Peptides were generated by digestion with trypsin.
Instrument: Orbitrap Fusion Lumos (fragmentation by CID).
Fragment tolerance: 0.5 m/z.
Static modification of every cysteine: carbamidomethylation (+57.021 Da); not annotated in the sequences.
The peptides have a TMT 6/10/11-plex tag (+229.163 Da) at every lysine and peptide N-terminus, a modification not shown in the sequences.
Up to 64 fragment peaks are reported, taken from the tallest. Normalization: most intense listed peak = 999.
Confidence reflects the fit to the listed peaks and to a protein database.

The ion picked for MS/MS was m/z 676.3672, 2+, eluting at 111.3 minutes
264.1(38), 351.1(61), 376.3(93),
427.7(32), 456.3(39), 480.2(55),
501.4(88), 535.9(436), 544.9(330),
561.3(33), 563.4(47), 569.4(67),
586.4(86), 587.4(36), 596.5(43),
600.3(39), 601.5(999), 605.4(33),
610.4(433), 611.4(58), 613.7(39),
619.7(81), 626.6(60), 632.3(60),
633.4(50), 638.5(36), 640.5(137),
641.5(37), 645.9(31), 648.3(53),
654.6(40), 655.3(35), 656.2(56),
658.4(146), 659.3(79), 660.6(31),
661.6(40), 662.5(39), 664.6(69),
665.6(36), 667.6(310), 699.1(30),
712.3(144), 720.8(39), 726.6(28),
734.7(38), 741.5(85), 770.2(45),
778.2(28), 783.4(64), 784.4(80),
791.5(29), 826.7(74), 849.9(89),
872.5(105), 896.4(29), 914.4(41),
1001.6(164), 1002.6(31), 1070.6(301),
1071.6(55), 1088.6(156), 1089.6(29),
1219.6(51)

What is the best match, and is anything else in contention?
#1 LLLATMESMN (confidence 0.99)

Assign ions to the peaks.
264.1,y2
351.1,y3
456.3,b2
480.2,y4
569.4,b3
640.5,b4
641.5,b4 iso1
667.6,precursor-H2O++
712.3,y6
741.5,b5
783.4,y7
872.5,b6
896.4,y8
1001.6,b7
1002.6,b7 iso1
1070.6,b8-H2O
1071.6,b8-H2O iso1
1088.6,b8
1089.6,b8 iso1
1219.6,b9

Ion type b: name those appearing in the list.
b2, b3, b4, b5, b6, b7, b8 and b9.

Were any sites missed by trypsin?
It has none.

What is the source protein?
Aldehyde dehydrogenase 1A1 (ALDH1A1, P00352), residues 101 to 110.